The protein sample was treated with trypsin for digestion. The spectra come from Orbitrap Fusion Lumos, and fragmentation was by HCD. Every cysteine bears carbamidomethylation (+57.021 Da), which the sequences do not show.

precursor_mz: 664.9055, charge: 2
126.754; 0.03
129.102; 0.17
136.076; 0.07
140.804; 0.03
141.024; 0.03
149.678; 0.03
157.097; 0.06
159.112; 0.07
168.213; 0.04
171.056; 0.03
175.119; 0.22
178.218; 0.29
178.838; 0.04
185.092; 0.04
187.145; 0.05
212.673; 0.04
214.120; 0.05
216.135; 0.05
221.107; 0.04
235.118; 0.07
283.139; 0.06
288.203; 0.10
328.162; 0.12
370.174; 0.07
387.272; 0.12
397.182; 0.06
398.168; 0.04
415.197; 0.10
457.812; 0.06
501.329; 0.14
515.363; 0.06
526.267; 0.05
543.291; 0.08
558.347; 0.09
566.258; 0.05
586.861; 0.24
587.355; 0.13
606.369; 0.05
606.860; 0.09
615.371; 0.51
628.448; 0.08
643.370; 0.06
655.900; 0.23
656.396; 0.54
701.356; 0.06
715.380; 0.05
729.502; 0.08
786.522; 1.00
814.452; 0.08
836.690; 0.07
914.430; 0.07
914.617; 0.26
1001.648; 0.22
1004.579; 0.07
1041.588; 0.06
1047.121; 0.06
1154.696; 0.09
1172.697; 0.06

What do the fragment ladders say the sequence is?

Given a precursor m/z of 664.9055 and a charge of 2+, the neutral mass equals 1327.796 Da.

In the y series, reading runs from the C-terminus and begins at water plus a proton (19.018):
y1 175.119: +156.101 = R
y2 288.203: +113.084 = L/I
y3 387.272: +99.069 = V
y4 515.363: +128.091 = K
y5 628.448: +113.085 = L/I
y6 729.502: +101.054 = T
y7 786.522: +57.020 = G
y8 914.617: +128.095 = K
y9 1001.648: +87.031 = S
y11 1172.697: +171.049 = a gap that fits G + N (order open)
From the end of the y ladder to the whole peptide (MH+): 156.11 = a gap that fits R, or G + V (order open)

b series, N-terminal end first, starting from the mass of a proton (1.007):
b 157.097: +156.090 = a gap that fits R, or G + V (order open)
b 214.120: +57.023 = G
b 328.162: +114.042 = N
b 415.197: +87.035 = S
b 543.291: +128.094 = K
b 701.356: +158.065 = a gap that fits A + S, or G + T (order open)
b 814.452: +113.096 = L/I
b 1154.696: +340.244 = residues left unassigned
Interval from the last b ion to the full peptide (MH+ less H2O): 156.10 = R

The steps fix <156.090>GNSKGTLKVLR, where a mass stands for residues that they leave open. L is written for L/I.

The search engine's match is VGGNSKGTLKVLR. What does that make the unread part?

VG accounts for the 156.090 gap (calc. 156.090).
The whole peptide comes to 1327.794 Da, against 1327.796 measured.

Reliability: almost certain
Matched peaks: 175.119: y1 | 288.203: y2 | 387.272: y3 | 515.363: y4 | 628.448: y5 | 729.502: y6 | 786.522: y7 | 914.617: y8 | 457.812: y8^2 | 1001.648: y9 | 501.329: y9^2 | 558.347: y10^2 | 1172.697: y11 | 586.861: y11^2 | 615.371: y12^2 | 157.097: b2 | 214.120: b3 | 328.162: b4 | 415.197: b5 | 543.291: b6 | 701.356: b8 | 814.452: b9 | 1154.696: b12 | 606.369: y12-18^2 | 606.860: y12-17^2 | 397.182: b5-18 | 398.168: b5-17 | 526.267: b6-17 | 129.102: a2 | 655.900: parent-18^2 | 656.396: parent-17^2 | 216.135: SK internal